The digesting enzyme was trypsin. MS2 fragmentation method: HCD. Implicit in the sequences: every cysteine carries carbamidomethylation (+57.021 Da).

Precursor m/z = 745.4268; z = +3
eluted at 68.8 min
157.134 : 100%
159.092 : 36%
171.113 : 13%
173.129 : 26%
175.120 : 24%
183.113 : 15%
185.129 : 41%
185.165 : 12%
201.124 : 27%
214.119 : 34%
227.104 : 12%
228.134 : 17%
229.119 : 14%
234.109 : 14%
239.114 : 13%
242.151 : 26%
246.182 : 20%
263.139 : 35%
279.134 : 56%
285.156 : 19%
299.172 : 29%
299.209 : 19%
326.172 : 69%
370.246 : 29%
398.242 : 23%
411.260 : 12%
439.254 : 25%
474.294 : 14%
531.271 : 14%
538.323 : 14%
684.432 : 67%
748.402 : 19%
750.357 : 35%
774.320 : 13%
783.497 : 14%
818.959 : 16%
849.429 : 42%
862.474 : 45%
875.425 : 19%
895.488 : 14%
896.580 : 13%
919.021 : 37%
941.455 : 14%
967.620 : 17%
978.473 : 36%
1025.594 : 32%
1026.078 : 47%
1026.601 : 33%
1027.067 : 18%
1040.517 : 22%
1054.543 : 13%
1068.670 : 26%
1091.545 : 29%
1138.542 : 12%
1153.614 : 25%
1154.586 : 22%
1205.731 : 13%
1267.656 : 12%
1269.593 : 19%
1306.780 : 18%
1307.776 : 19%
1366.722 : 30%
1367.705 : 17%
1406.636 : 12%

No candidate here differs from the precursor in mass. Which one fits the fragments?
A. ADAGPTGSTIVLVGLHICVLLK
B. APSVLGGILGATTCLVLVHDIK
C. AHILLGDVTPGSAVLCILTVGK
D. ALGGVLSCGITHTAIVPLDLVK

Answer: D
Matched b and y ions: 0 for A, 0 for B, 0 for C and 17 for D.

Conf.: 99%
Peak labels:
  157.134 a2
  326.172 int PLD
  684.432 y6
  862.474 y16(2+)
  185.129 b2
  919.021 y17(2+)
  214.119 int GGV
  299.172 b4
  370.246 a5
  1068.670 y10
  242.151 b3
  439.254 int PLDL
  398.242 b5
  246.182 y2
  1307.776 y12 isotope
  1306.780 y12
  228.134 int LGG
  967.620 y9
  818.959 y15(2+)
  474.294 y4
  538.323 int PLDLV
  783.497 y7
  1205.731 y11
  896.580 y8
  1267.656 b13